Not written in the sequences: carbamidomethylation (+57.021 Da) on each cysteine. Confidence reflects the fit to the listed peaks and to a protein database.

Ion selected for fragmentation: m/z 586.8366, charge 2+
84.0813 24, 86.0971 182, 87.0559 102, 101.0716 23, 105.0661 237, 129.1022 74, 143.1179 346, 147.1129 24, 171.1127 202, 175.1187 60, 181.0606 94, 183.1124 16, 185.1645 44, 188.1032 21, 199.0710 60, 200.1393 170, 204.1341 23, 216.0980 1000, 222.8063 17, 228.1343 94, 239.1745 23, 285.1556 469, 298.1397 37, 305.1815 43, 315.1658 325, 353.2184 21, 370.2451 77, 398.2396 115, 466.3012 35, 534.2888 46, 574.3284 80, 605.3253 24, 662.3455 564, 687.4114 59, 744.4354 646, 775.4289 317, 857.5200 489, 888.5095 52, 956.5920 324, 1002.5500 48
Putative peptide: GINLLGATQGTK (prob. 0.99)
Mods: none
Molecular formula: C50H89N15O17
Theoretical neutral mass: 1171.6561 Da
Share of listed intensity explained: 41%
Bonds covered: 8 of 11
Protein: Putative NAD-dependent alcohol dehydrogenase (NVIE_018980, A0A060HSL0)
Precursor neutral mass: 1171.659 Da
What each peak is: y7 at 662.35 | b3 at 285.16 | a2 at 143.12 | y8 at 775.43 | b2 at 171.11 | immonium L/I at 86.10 | b4 at 398.24 | immonium N at 87.06 | a4 at 370.25 | y1-H2O at 129.10 | y9 at 888.51 | y10 at 1002.55 | y5 at 534.29 | y3 at 305.18 | y6 at 605.33 | immonium K-NH3 at 84.08 | y1 at 147.11 | immonium Q at 101.07

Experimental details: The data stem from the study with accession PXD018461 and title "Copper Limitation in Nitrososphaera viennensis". Sample from Nitrososphaera viennensis EN76. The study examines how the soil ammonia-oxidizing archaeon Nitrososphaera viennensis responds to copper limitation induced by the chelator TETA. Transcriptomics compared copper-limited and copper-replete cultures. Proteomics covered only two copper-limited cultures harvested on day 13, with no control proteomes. The sample: strain: EN76; material: cells; treatment: copper limitation (TETA chelator); time: 13 days; extract: TRIzol protein extract. The sample was digested using trypsin. Instrument | Q Exactive Plus. Fragment m/z values are singly charged equivalents where a charge could be assigned, and as recorded otherwise.